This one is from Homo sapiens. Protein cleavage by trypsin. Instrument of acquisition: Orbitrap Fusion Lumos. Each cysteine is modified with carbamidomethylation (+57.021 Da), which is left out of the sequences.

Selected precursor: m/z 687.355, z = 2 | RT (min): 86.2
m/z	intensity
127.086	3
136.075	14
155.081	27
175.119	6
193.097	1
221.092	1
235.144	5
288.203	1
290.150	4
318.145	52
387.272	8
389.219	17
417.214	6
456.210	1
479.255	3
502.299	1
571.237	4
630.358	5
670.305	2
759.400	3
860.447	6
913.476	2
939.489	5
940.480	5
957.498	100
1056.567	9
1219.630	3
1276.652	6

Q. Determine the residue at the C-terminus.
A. Arginine [R].

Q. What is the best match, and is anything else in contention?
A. PGYVPTEQDVLR [99%]

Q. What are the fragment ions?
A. a2 127.086 | imm. Y 136.075 | b2 155.081 | y1 175.119 | int(GY-CO) 193.097 | int(GY) 221.092 | y2 288.203 | a3 290.150 | b3 318.145 | y3 387.272 | a4 389.219 | b4 417.214 | int(PTEQ) 456.210 | y8++ 479.255 | y4 502.299 | int(PTEQD) 571.237 | y5 630.358 | int(PTEQDV) 670.305 | y6 759.400 | y7 860.447 | y8-H2O 939.489 | y8-NH3 940.480 | y8 957.498 | y9 1056.567 | y10 1219.630 | y11 1276.652

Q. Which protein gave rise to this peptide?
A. Guanine nucleotide-binding protein G(t) subunit alpha-1 (GNAT1, P11488), residues 161 to 172.

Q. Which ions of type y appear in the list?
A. y1, y2, y3, y4, y5, y6, y7, y8, y9, y10 and y11.

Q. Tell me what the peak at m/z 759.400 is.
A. Assignment for m/z 759.400: y6, i.e. the last 6 residues (EQDVLR), charge 1+.